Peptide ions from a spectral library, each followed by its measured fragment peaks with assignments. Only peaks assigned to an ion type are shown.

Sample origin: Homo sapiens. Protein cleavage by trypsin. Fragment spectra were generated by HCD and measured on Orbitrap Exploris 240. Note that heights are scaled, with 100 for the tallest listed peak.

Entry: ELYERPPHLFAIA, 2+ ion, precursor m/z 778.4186
203.140 13 y2
215.139 34 a2
219.113 9 int. FA
243.134 19 b2
261.160 10 int. LF
332.198 11 int. LFA
394.701 5 b6++
443.228 5 b7++
502.751 36 b8-H2O++
511.757 100 b8++
559.293 19 b9-H2O++
568.299 67 b9++
632.826 15 b10-H2O++
641.834 57 b10++
668.346 13 b11-H2O++
673.329 6 b5-H2O
677.352 55 b11++
691.341 22 b5
865.490 10 y8
1004.501 6 b8-H2O
1022.503 36 b8
1107.599 10 a9
1135.594 13 b9
1150.641 5 y10
1313.690 14 y11
How sure: firm